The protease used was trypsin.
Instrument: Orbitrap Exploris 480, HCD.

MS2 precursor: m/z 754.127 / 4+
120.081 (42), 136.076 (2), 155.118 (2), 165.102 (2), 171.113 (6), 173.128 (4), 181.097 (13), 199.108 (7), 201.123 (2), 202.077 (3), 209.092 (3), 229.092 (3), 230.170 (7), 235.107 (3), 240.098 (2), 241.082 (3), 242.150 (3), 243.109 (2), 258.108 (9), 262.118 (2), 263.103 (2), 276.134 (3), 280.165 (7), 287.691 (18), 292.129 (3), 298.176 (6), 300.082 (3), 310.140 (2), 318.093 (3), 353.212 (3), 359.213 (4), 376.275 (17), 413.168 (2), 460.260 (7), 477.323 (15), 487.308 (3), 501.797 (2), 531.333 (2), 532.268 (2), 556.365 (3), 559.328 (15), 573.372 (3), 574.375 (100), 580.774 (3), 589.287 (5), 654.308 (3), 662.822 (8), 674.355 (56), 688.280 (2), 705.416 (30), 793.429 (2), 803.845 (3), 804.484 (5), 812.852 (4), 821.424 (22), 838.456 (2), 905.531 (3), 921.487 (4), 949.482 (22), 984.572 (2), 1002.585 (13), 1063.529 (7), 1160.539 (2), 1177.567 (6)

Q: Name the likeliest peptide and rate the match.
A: (tmt)-ETVDFQNNFDDSLQEPTVMPTK(tmt)
Estimated confidence: 0.99

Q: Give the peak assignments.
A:
  120.081 Imm-F
  171.113 int(PT-28)
  173.128 int(TV-28)
  181.097 int(PT-18)
  199.108 int(PT)
  201.123 int(TV)
  229.092 int(NN)
  230.170 cleaved tag
  235.107 int(DF-28)
  240.098 int(QE-18)
  242.150 int(LQ)
  243.109 int(QN)
  258.108 int(QE)
  262.118 int(NF)
  263.103 int(DF)
  276.134 int(FQ)
  280.165 int(PTV-18)
  287.691 y3(2+)
  298.176 int(PTV)
  300.082 int(DDS-18)
  318.093 int(DDS)
  353.212 y4(2+)
  359.213 b1
  376.275 y1
  460.260 b2
  477.323 y2
  501.797 y7(2+)
  531.333 a3
  556.365 y3-18
  559.328 b3
  574.375 y3
  674.355 b4
  705.416 y4
  793.429 a5
  804.484 y5
  821.424 b5
  905.531 y6
  921.487 a6
  949.482 b6
  984.572 y7-18
  1002.585 y7
  1063.529 b7
  1160.539 b8-17
  1177.567 b8

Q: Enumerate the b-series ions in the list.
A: b1, b2, b3, b4, b5, b6, b7 and b8.

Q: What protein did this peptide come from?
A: DNA gyrase subunit A (gyrA, A0AAD0YRM2, Chryseobacterium indologenes), residues 141 to 162.

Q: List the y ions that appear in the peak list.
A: y1, y2, y3, y4, y5, y6 and y7.

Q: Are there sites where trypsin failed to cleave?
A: Missed sites: 0.